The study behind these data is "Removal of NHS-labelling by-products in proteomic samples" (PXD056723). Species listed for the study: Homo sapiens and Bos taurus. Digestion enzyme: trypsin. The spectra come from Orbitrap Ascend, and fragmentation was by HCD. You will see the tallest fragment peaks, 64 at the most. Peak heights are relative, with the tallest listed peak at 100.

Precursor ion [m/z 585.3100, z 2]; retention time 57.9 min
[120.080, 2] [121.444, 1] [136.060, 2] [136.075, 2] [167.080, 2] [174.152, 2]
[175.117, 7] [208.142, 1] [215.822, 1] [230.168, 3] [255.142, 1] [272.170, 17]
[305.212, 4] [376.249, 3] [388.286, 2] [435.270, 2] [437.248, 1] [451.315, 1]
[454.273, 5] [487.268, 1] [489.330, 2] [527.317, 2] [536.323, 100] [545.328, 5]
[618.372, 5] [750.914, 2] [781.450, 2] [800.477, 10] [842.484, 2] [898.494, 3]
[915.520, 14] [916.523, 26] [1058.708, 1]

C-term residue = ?
It is arginine (R).

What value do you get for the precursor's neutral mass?
A neutral mass of 1168.605 Da follows from (m/z − 1.00728) × 2.

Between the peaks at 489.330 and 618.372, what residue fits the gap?
The difference is 129.042, which corresponds to glutamate (E), residue mass 129.043.

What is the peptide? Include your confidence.
(tmtpro)-ALEIS(ph)PR
Conf.: near certain

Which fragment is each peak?
y1 +R (175.117); y2 +P (272.170); b1 +(tmtpro)-A (376.249); b2 +L (489.330); b3 +E (618.372); y2-17 (255.142); y4-98 (454.273); b5-98 (800.477); precursor-98^2+ (536.323); whole tag (305.212)

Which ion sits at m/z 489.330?
At m/z 489.330 the ion is b2, which denotes the first 2 residues (AL), charge 1+.

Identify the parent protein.
Structure-specific endonuclease subunit SLX4 (SLX4, Q8IY92, Homo sapiens), residues 1181 to 1187.

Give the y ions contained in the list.
y1 and y2.